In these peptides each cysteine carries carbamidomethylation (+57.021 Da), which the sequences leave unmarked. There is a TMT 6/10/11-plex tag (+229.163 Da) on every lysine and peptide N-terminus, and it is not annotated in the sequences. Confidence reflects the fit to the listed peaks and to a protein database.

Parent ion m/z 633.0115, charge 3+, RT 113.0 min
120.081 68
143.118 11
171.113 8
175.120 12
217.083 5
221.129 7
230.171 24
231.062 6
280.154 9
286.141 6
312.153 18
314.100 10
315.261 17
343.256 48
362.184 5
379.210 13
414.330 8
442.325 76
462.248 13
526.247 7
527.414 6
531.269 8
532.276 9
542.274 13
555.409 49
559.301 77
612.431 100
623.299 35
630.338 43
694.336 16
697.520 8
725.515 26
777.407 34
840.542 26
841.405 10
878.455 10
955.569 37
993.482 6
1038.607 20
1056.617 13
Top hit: IVIGLDDTFAPM[Oxidation]GFR (near certain, 99%)
Mods: oxidation on M12
Precursor mass error: +5.7 ppm
Intensity explained: 95%
Protein match: Extracellular solute-binding protein family 3 (Dhaf_4550, B8FWQ3)
Residues: 49-63
Order not fixed by the main ion series: G13-F14
What each peak is:
mz,ion
175.120,y1
379.210,y3
526.247,y4
623.299,y5
312.153,y5(2+)
694.336,y6
841.405,y7
343.256,b1
442.325,b2
555.409,b3
612.431,b4
725.515,b5
840.542,b6
955.569,b7
1056.617,b8
362.184,y3-NH3
462.248,y4-CH4SO
559.301,y5-CH4SO
280.154,y5-CH4SO(2+)
630.338,y6-CH4SO
777.407,y7-CH4SO
878.455,y8-CH4SO
993.482,y9-CH4SO
1038.607,b8-H2O
315.261,a1
414.330,a2
527.414,a3
697.520,a5
143.118,int IG-CO
171.113,int IG
217.083,int DT
231.062,int DD
286.141,int GLD
120.081,imm. F
230.171,cleaved tag

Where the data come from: The specimen is from Desulfitobacterium hafniense DCB-2. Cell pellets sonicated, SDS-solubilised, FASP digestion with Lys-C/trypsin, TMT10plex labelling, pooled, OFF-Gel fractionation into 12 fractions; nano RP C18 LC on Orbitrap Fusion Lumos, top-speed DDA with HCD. Sample details: strain: DCB-2; material: cells; extract: OFF-Gel peptide fraction; fraction: 01. The protease here was trypsin. Acquisition details: instrument Orbitrap Fusion Lumos, fragmentation HCD.